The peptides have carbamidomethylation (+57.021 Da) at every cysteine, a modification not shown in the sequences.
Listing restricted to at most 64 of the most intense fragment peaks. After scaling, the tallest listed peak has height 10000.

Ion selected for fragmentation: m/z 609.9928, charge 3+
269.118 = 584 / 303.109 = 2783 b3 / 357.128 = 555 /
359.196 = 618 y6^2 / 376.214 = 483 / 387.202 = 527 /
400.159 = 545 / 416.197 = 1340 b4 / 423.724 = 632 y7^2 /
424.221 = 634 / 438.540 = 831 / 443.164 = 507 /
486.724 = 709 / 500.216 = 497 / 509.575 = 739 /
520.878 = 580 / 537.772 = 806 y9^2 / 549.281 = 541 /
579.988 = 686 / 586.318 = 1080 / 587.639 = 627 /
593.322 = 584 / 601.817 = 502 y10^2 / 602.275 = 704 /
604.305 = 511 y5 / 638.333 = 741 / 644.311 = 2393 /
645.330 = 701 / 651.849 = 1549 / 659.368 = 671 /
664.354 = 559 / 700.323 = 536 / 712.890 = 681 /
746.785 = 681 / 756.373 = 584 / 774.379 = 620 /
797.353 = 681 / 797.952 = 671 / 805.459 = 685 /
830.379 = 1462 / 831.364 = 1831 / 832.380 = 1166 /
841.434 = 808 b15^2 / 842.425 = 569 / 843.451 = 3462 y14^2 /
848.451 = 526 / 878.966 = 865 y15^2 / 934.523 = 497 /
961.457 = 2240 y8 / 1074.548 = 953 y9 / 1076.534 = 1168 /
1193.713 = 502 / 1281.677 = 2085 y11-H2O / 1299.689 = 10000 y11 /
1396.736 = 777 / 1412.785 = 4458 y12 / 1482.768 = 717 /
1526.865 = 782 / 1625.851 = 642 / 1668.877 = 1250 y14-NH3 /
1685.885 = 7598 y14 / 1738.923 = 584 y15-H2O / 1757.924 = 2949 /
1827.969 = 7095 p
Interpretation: AACLLPKLDELRDEGK
How sure: 0.99
Chemical formula: C78H134N22O26S | Calculated mass: 1826.9560 Da | Precursor error: +0.3 ppm | Intensity explained: 57% | Taxon: Homo sapiens | Precursor neutral mass: 1826.957 Da | Residues the ladder does not order: R12-G15

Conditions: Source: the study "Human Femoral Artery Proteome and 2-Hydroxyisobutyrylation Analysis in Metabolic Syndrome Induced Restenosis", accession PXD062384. Sample source (organism): Homo sapiens. The proteins were cleaved with trypsin. The mass spectrometer was timsTOF Pro. Multiply charged fragments may be listed at their singly charged m/z, since the data were charge-deconvoluted.